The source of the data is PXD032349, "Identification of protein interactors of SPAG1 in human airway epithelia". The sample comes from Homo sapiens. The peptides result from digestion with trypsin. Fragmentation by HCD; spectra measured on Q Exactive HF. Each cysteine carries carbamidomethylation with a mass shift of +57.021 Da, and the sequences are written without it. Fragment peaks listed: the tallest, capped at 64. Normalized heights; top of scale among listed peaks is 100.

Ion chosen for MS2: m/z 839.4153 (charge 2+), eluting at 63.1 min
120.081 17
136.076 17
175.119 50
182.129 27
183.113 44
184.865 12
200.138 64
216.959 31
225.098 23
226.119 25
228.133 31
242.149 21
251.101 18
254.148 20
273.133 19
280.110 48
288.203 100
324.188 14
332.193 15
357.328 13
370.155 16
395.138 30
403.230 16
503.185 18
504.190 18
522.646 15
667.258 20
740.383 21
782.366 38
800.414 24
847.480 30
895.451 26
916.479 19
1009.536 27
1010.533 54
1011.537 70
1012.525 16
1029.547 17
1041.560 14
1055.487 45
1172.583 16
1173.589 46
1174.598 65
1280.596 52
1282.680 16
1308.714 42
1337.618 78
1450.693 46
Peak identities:
- 175.119: y1 +R
- 403.230: y3 +VE
- 782.366: y6 +SYE
- 895.451: y7 +L
- 1055.487: y8 +C
- 1280.596: y10 +PQ
- 1337.618: y11 +G
- 1450.693: y12 +L
- 228.133: b2 +QV
- 324.188: b3-NH3
- 200.138: a2
- 136.076: Imm-Y
Best candidate: QVLGPQCLSYEVER - very strong, 99%
Chemical formula: C72H116N20O24S
Calculated monoisotopic mass: 1676.8192 Da
Precursor mass error: -1.9 ppm
Matched intensity: 32%
Bond coverage: 8 of 13
Protein match: Protein-arginine deiminase type-1 (PADI1, Q9ULC6)
Residues the ladder does not order: Q1-V2, P5-Q6, S9-E11, V12-E13